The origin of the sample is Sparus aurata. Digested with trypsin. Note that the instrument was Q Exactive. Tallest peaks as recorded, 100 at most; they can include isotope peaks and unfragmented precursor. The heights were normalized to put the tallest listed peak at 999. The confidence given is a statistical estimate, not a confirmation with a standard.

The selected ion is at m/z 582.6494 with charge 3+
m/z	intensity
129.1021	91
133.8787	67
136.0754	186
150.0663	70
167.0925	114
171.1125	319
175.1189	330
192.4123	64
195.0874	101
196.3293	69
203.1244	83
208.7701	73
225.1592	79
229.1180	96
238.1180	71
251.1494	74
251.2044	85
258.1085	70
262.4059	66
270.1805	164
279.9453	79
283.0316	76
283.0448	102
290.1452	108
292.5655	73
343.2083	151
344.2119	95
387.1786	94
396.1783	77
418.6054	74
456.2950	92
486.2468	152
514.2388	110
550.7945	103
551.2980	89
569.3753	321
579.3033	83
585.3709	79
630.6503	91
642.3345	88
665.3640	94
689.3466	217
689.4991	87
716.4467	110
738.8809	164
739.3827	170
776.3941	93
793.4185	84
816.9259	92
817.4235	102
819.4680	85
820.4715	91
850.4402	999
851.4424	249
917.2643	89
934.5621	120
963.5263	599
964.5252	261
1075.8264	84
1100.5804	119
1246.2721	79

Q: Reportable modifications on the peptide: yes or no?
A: No reportable modification.

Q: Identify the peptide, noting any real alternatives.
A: IGVVGYGHLGQYLVDR
Conf.: secure, 99%
Other candidates: none

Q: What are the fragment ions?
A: 850.4402 = y7; 963.5263 = y8; 175.1189 = y1; 171.1125 = b2; 964.5252 = y8 isotope; 851.4424 = y7 isotope; 689.3466 = y12^2+; 136.0754 = immonium Y; 739.3827 = y13^2+ isotope; 738.8809 = y13^2+; 270.1805 = b3; 1100.5804 = y9; 167.0925 = internal GH-28; 290.1452 = y2; 550.7945 = y9^2+; 817.4235 = y15^2+ isotope; 195.0874 = internal GH; 665.3640 = y5; 776.3941 = y6-17; 816.9259 = y15^2+; 551.2980 = y9^2+ isotope; 793.4185 = y6; 579.3033 = y10^2+; 251.1494 = internal HL

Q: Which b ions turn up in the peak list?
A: b2 and b3.

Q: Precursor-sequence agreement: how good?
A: Error in ppm: +0.2 (calculated m/z 582.6493).

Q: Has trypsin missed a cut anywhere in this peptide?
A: None were missed.

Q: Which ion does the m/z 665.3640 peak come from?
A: At m/z 665.3640 the ion is y5, which denotes the last 5 residues (YLVDR), charge 1+.